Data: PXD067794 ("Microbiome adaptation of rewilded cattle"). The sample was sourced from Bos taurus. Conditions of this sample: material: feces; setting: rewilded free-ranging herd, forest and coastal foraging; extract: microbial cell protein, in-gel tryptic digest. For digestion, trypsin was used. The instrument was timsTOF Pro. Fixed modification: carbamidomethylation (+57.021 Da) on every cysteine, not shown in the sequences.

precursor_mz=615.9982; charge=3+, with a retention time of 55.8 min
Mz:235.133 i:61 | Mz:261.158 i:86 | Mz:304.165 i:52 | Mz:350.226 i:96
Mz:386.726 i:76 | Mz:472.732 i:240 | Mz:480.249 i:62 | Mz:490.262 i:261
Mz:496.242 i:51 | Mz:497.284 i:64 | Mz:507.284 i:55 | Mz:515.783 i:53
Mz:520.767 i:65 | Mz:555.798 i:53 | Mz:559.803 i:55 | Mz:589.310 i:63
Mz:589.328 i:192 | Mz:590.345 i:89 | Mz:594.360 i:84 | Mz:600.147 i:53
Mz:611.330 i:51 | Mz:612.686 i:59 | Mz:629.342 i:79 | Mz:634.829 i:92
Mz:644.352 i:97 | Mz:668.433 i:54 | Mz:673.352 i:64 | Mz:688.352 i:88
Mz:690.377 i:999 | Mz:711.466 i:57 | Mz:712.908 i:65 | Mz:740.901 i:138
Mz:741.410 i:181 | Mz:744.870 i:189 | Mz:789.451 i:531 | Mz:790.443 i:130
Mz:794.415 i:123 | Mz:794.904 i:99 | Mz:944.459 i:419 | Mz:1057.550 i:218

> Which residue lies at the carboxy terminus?
Lysine, symbol K.

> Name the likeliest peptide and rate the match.
VHIFFQDGLVTVTQNK
Confidence: 99%

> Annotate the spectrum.
| m/z | ion |
|---|---|
| 261.158 | y2 |
| 472.732 | b8^2+ |
| 490.262 | y4 |
| 497.284 | b4 |
| 520.767 | b9-NH3^2+ |
| 589.328 | y5 |
| 629.342 | b11^2+ |
| 644.352 | b5 |
| 673.352 | y6-NH3 |
| 690.377 | y6 |
| 789.451 | y7 |
| 944.459 | b8 |
| 1057.550 | b9 |

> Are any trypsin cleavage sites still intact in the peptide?
None present.

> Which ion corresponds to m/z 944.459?
Assignment for m/z 944.459: b8, i.e. the first 8 residues (VHIFFQDG), charge 1+.

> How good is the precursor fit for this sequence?
Compared with the calculated m/z (616.0001), the error amounts to -3.1 ppm.